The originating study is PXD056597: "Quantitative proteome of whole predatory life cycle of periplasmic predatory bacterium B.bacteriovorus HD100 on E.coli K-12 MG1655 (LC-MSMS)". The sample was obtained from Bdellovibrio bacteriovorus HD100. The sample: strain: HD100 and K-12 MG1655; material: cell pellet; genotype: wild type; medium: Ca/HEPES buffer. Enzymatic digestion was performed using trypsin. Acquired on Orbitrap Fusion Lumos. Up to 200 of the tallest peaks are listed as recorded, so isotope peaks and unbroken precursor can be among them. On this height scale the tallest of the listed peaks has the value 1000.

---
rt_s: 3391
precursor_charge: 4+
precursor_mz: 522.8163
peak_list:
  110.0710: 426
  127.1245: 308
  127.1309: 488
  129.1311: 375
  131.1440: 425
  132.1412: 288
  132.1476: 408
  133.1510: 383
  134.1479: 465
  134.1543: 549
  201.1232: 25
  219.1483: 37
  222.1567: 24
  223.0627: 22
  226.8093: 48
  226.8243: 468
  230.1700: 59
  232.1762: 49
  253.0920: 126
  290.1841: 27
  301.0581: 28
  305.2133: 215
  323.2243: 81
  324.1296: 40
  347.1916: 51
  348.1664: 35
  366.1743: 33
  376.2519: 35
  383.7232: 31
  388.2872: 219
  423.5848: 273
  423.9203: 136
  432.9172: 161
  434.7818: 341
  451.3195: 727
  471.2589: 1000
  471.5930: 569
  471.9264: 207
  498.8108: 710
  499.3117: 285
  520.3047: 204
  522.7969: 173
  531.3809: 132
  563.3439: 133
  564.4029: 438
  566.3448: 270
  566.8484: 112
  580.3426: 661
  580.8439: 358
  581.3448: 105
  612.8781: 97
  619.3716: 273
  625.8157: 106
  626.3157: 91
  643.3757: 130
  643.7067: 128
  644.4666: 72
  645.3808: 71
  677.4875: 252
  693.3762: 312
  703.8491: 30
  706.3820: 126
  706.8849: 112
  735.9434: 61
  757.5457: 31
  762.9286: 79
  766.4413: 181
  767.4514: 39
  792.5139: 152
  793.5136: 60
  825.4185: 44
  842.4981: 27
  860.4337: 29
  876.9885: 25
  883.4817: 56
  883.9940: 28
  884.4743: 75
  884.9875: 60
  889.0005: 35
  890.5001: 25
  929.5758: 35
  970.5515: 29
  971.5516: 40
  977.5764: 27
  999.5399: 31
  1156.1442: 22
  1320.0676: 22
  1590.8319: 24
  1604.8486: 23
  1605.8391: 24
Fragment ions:
451.3195 → y1
564.4029 → y2
677.4875 → y3
792.5139 → y4
929.5758 → y5
434.7818 → b2 2+
498.8108 → b3 2+
580.3426 → b4 2+
432.9172 → b5 3+
706.3820 → b6 2+
471.2589 → b6 3+
762.9286 → b7 2+
253.0920 → HD internal
366.1743 → HDL internal
110.0710 → imm. H
305.2133 → intact tag
127.1245 → reporter
127.1309 → reporter
129.1311 → reporter
131.1440 → reporter
132.1412 → reporter
132.1476 → reporter
133.1510 → reporter
134.1479 → reporter
134.1543 → reporter
471.5930 → b6 3+ isotope
471.9264 → b6 3+ 2nd isotope
499.3117 → b3 2+ isotope
580.8439 → b4 2+ isotope
581.3448 → b4 2+ 2nd isotope
706.8849 → b6 2+ isotope
793.5136 → y4 isotope
Best hit: [TMTpro]-MK[TMTpro]QYHDLIK[TMTpro]
Reliability: 99%
Modified residues: a TMTpro tag on the N-terminus, a TMTpro tag on K2 and a TMTpro tag on K9; Calculated monoisotopic mass: 2087.2383 Da; Precursor mass error: -1.1 ppm; Intensity explained: 69%; Cleavages seen: 7 of 8; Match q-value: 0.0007